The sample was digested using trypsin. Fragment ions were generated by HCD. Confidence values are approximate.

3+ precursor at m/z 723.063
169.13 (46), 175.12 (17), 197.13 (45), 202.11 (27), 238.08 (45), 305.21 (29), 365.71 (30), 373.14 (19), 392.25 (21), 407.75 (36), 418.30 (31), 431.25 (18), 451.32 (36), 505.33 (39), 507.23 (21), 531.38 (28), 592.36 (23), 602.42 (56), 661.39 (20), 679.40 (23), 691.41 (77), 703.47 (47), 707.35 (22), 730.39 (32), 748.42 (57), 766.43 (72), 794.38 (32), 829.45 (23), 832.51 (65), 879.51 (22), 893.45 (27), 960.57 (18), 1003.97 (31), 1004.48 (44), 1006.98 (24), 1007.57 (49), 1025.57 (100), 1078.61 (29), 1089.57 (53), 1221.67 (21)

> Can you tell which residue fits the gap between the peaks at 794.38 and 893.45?
Spacing 99.07 -> valine (V), residue mass 99.07.

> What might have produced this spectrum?
(tmtpro)-SLSSSLQAPVVSTVGM(ox)QR
Est. probability: 99%

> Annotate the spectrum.
175.12  y1
507.23  y4
707.35  y6
794.38  y7
893.45  y8
1089.57  y10
392.25  b1
505.33  b2
592.36  b3
679.40  b4
766.43  b5
879.51  b6
1007.57  b7
1078.61  b8
730.39  y7-CH4SO
829.45  y8-CH4SO
1025.57  y10-CH4SO
661.39  b4-H2O
748.42  b5-H2O
305.21  whole tag

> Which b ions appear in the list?
b1, b2, b3, b4, b5, b6, b7 and b8.

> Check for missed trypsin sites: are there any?
The peptide contains none.

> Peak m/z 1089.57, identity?
For m/z 1089.57, the assignment is y10: the last 10 residues (PVVSTVGMQR), charge 1+.